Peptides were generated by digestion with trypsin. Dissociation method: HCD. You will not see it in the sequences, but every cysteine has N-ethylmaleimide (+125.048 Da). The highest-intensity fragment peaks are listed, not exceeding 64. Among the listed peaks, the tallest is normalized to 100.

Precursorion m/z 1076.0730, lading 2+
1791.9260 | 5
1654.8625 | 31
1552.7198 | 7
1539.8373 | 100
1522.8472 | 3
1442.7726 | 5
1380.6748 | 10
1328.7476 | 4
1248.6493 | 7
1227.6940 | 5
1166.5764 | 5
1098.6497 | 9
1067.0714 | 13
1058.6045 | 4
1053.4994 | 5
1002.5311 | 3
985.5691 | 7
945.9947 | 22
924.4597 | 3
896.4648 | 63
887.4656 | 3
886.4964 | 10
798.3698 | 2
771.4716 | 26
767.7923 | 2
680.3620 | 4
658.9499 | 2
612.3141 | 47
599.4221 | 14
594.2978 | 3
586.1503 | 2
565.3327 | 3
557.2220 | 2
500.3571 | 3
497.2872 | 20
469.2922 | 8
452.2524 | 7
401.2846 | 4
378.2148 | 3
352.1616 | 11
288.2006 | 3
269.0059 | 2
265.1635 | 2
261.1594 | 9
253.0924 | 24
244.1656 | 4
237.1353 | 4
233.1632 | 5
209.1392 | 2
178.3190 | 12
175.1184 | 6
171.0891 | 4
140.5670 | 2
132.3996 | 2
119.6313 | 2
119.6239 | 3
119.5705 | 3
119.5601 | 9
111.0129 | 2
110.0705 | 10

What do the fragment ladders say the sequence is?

The precursor, m/z 1076.0730 with charge state 2+, has neutral mass 2150.131 Da.

y fragments, read from the C-terminus, starting with one water and one proton (19.018):
y1 175.1184: +156.1006 = R
y2 288.2006: +113.0822 = L/I
y3 401.2846: +113.0840 = L/I
y4 500.3571: +99.0725 = V
y5 599.4221: +99.0650 = V
y7 771.4716: +172.0495 = maybe D + G; order not shown
y8 886.4964: +115.0248 = D
y9 985.5691: +99.0727 = V
y10 1098.6497: +113.0806 = L/I
y11 1227.6940: +129.0443 = E
y12 1328.7476: +101.0536 = T
y13 1442.7726: +114.0250 = N
y14 1539.8373: +97.0647 = P
y15 1654.8625: +115.0252 = D
y16 1791.9260: +137.0635 = H
Last y ion to MH+: 359.21 = an open gap

b series, read from the N-terminus, starting from a proton (1.007):
b2 261.1594: +260.1521 = maybe F + L/I; order not shown
b4 497.2872: +236.1278 = maybe H + V; order not shown
b5 612.3141: +115.0269 = D
b? 924.4597: +312.1456 = an open gap
b? 1053.4994: +129.0397 = E
b? 1166.5764: +113.0770 = L/I
b? 1380.6748: +214.0984 = maybe D + V; order not shown
b? 1552.7198: +172.0450 = maybe D + G; order not shown

b 261.1594 plus y 1791.9260 differs from the neutral mass plus two protons by 99.06 = V

Putting the steps together: <gap 260.1521>VHDPNTELVD<gap 172.0450>VVLLR. This is not a full sequence. Read L as L or I.

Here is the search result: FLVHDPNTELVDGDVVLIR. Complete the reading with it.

- FL: calculated 260.152, observed 260.1521
- GD: calculated 172.048, observed 172.0450
Peptide mass: 2150.137 Da (calculated).

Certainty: secure, 99%
Assigned peaks: y1 = 175.1184, y2 = 288.2006, y3 = 401.2846, y4 = 500.3571, y5 = 599.4221, y7 = 771.4716, y8 = 886.4964, y9 = 985.5691, y10 = 1098.6497, y11 = 1227.6940, y12 = 1328.7476, y13 = 1442.7726, y14 = 1539.8373, y15 = 1654.8625, y16 = 1791.9260, y16++ = 896.4648, y17++ = 945.9947, y18++ = 1002.5311, b2 = 261.1594, b4 = 497.2872, b5 = 612.3141, b8 = 924.4597, b9 = 1053.4994, b10 = 1166.5764, b12 = 1380.6748, b14 = 1552.7198, y16-H2O++ = 887.4656, b5-H2O = 594.2978, a2 = 233.1632, a4 = 469.2922, precursor-H2O++ = 1067.0714, internal-VH-CO = 209.1392, internal-VH = 237.1353, internal-HD = 253.0924, internal-VHD = 352.1616, Imm-H = 110.0705